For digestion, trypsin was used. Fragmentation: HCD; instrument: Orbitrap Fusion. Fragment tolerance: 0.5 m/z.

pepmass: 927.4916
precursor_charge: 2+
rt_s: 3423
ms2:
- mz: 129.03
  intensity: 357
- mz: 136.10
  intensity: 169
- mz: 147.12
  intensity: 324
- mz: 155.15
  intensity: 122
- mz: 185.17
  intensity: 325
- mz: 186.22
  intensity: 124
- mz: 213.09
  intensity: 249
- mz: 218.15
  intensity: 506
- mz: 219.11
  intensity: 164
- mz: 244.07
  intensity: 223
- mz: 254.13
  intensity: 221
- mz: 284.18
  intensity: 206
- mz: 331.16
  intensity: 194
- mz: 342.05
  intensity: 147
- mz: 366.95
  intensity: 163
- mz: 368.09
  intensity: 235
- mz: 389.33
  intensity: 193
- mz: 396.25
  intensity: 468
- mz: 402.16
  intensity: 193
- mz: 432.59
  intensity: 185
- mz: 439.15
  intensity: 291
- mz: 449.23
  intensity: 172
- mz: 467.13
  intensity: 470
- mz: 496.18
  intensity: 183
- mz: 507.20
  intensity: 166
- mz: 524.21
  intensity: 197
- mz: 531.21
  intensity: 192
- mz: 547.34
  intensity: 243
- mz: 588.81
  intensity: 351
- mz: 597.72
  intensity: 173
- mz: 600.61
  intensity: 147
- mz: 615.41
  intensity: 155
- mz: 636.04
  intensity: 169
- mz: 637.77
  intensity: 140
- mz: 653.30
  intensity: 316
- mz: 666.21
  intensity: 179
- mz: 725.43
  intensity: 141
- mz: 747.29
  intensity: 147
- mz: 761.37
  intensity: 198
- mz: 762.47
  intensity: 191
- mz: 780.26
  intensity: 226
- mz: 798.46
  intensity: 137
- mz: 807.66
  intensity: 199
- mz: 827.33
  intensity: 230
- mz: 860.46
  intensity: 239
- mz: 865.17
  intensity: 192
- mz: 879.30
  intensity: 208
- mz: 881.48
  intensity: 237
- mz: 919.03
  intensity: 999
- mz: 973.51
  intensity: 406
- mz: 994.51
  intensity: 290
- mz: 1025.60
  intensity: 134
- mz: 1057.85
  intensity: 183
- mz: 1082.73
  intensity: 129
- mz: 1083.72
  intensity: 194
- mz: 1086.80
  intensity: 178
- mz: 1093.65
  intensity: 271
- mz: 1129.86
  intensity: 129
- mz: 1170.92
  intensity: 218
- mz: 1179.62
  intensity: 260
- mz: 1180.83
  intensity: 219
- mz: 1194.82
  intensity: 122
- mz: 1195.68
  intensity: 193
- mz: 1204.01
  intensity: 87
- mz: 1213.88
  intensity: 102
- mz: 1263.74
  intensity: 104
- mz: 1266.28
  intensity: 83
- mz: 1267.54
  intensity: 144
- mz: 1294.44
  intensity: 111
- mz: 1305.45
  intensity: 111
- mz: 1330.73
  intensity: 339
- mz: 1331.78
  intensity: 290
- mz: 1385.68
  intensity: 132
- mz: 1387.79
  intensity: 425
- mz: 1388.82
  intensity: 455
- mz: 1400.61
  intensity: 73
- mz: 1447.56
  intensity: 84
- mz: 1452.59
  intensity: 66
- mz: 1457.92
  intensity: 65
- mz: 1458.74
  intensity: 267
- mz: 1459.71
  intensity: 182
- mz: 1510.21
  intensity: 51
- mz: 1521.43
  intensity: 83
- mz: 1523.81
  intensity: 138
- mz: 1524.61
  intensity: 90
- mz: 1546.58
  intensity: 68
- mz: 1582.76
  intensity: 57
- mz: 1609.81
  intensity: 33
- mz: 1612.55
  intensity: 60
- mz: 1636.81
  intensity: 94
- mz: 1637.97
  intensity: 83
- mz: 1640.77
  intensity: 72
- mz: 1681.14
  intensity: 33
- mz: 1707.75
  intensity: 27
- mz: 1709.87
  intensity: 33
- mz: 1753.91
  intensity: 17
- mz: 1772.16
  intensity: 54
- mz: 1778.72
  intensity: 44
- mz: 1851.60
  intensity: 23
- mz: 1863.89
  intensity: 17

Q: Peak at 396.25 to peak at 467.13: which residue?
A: The interval measures 70.88 and matches alanine (A), residue mass 71.04.

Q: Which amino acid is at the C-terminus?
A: Lysine, written K.

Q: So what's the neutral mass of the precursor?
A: Neutral mass = 2 × (m/z − 1.00728) = 1852.969 Da.

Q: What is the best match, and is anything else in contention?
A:
#1 NSGHAGPFIIVTEEAIAK | 99%

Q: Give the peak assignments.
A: 147.12: y1 +K, 218.15: y2 +A, 331.16: y3 +I, 402.16: y4 +A, 531.21: y5 +E, 761.37: y7 +TE, 860.46: y8 +V, 973.51: y9 +I, 1330.73: y12 +PFI, 1387.79: y13 +G, 1458.74: y14 +A, 798.46: y15^2 +H, 396.25: b4, 467.13: b5 +A, 524.21: b6 +G, 881.48: b9 +PFI, 994.51: b10 +I, 1093.65: b11 +V, 547.34: b11^2, 1452.59: b14 +TEE, 1523.81: b15 +A, 1636.81: b16 +I, 1707.75: b17 +A, 129.03: y1-H2O, 185.17: b2-NH3, 449.23: b5-H2O, 507.20: b6-NH3, 368.09: a4, 439.15: a5, 496.18: a6, 1331.78: y12 iso1, 1388.82: y13 iso1, 1459.71: y14 iso1, 1524.61: b15 iso1, 1637.97: b16 iso1

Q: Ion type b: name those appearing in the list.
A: b4, b5, b6, b9, b10, b11, b14, b15, b16 and b17.

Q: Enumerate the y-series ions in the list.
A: y1, y2, y3, y4, y5, y7, y8, y9, y12, y13, y14 and y15.

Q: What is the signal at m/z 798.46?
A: The peak at m/z 798.46 is assigned to y15^2, which represents the last 15 residues (HAGPFIIVTEEAIAK), charge 2+.

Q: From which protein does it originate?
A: Alanine--tRNA ligase (LOC100158432, B1WBD3), residues 730 to 747; it is shared, with other genes numbering 1.